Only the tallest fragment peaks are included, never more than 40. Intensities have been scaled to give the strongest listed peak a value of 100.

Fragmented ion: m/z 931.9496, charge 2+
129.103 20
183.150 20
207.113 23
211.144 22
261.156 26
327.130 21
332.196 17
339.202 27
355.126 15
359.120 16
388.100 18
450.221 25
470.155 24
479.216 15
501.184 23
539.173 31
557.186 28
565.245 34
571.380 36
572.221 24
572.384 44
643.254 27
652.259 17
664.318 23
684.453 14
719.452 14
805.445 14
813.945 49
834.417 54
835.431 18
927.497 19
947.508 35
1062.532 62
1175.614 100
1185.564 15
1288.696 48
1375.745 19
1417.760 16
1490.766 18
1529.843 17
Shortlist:
* EN(deam)GADSILDLGLVDSSEK (very strong)
Mods: deamidation on N2
Chemical formula: C77H127N19O34
Matched intensity: 48%
Source protein: E3 ubiquitin-protein ligase UBR5 (UBR5, O95071)
Location: 2455-2472
Observed mass: 1861.885 Da
Stretches of unproven order: E1-A4, G11-L12, S15-K18
Matched peaks:
450.22 → y4
565.25 → y5
664.32 → y6
834.42 → y8
947.51 → y9
1062.53 → y10
1175.61 → y11
1288.70 → y12
1375.75 → y13
1490.77 → y14
129.10 → y1-H2O
355.13 → b4-H2O
470.16 → b5-H2O
557.19 → b6-H2O
359.12 → internal-N(deam)GAD

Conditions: Organism of origin: Homo sapiens. Conditions of this sample: run type: fraction series; strain: Hep3B; material: cells; health: hepatocellular carcinoma; method: Q Exactive, data-dependent LC-MS/MS; fraction: fraction 22. The fragments were produced by HCD.